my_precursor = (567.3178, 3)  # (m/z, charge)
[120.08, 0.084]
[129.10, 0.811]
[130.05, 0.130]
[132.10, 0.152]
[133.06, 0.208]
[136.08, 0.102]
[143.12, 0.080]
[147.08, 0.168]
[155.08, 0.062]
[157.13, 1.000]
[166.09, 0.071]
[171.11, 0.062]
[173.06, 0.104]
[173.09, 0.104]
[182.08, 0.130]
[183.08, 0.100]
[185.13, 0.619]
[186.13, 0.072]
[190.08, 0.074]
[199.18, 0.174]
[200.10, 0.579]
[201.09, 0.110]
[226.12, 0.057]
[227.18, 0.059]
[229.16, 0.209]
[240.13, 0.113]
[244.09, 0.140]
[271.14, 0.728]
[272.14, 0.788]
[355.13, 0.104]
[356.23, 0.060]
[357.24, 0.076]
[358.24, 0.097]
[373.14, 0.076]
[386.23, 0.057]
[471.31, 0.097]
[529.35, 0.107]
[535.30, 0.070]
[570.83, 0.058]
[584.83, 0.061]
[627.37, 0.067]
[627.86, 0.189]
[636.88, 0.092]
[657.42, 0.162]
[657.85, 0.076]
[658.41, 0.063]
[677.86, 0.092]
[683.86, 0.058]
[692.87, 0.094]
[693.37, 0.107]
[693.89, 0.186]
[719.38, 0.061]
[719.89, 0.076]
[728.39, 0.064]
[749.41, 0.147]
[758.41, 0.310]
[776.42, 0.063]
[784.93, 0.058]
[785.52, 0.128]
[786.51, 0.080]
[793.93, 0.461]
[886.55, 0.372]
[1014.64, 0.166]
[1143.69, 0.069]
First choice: LAEDQEKTKQRVAAL, very strong, 99%
Modifications: none; Formula: C72H126N22O25; Calculated mass: 1698.9264 Da; Cleavages seen: 9 of 14; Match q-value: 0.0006; Species: Nitrospira moscoviensis
Annotation:
m/z 157.13: a2
m/z 185.13: b2
m/z 793.93: y14 2+
m/z 886.55: y8
m/z 758.41: y13 2+
m/z 627.86: y11-NH3 2+
m/z 693.89: y12 2+
m/z 1014.64: y9
m/z 132.10: y1
m/z 749.41: b13 2+
m/z 529.35: y5
m/z 355.13: internal EDQ-H2O
m/z 373.14: internal EDQ
m/z 1143.69: y10
m/z 627.37: y11-H2O 2+
m/z 784.93: b14 2+

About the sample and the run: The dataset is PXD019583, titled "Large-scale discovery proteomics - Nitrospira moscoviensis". Sample: Nitrospira moscoviensis. Recorded for this sample: strain: M-1; genome: NZ_CP011801.1; material: cells; medium: NOB mineral salts medium with nitrite; setting: membrane bioreactor, steady state; extract: membrane protein fraction (DDM solubilised). Proteins were subjected to digestion with chymotrypsin. Acquisition was done on Q Exactive.